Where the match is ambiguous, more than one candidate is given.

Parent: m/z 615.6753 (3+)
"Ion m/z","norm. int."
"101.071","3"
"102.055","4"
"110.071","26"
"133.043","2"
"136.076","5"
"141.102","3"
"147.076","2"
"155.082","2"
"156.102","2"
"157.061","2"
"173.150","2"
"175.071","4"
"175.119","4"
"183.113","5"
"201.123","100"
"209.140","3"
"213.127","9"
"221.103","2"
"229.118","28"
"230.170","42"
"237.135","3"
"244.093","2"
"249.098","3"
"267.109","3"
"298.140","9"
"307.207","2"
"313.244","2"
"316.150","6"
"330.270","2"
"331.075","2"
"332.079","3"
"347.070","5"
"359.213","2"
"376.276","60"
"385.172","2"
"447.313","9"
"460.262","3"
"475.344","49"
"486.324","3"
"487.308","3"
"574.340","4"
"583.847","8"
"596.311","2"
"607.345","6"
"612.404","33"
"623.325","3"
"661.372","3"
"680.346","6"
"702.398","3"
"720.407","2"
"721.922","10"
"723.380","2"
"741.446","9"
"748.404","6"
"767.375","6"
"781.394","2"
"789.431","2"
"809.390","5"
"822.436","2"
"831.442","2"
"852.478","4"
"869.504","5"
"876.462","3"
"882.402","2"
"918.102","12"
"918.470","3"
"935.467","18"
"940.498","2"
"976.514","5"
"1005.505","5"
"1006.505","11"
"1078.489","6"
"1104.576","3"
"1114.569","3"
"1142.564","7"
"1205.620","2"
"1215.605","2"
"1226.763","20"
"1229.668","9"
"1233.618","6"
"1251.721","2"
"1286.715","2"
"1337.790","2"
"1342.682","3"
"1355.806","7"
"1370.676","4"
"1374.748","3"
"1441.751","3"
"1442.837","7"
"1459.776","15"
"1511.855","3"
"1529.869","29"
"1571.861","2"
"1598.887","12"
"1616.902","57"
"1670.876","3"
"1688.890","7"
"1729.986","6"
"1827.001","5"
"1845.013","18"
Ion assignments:
y1: 376.276
y2: 475.344
y3: 612.404
y4: 741.446
y5: 869.504
y6: 1226.763
y7: 1355.806
y8: 1442.837
y8 2+: 721.922
y9: 1529.869
y10: 1616.902
y11: 1729.986
b2: 229.118
b3: 316.150
b7: 976.514
b8: 1104.576
b9: 1233.618
b10: 1370.676
y5-NH3: 852.478
y7-H2O: 1337.790
y9-H2O: 1511.855
y10-H2O: 1598.887
b3-H2O: 298.140
b4-H2O: 385.172
b9-H2O: 1215.605
a2: 201.123
a9: 1205.620
a10: 1342.682
precursor: 1845.013
internal SS-CO: 147.076
internal SS-H2O: 157.061
internal SS: 175.071
internal HV-CO: 209.140
internal HV: 237.135
internal EH-H2O: 249.098
internal EH: 267.109
internal K[+229.1629]Q: 486.324
internal EK[+229.1629]: 487.308
internal SEK[+229.1629]: 574.340
internal SSEK[+229.1629]: 661.372
internal SEK[+229.1629]Q: 702.398
Imm-Q: 101.071
Imm-E: 102.055
Imm-H: 110.071
tag ion: 230.170
Candidate peptides: {"DLSSSEK[+229.1629]QEHVK[+229.1629]": "high"}
Molecular formula: C73[13C]8H135N19[15N]2O27
Theoretical neutral mass: 1844.0045 Da
Mass error: -0.3 ppm
Explained intensity: 71%
Cleavages seen: 11 of 11
Order not shown by the fragments: none

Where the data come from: This one is from Homo sapiens. Sample conditions: material: esophageal biopsy; multiplexed: Barrett's esophagus, paired adjacent normal and non-Barrett's control biopsies. Protease for the digest: trypsin. Source instrument: Q Exactive HF-X. The peak lists were processed by MaxQuant, which moves fragments of known charge to their 1+ m/z.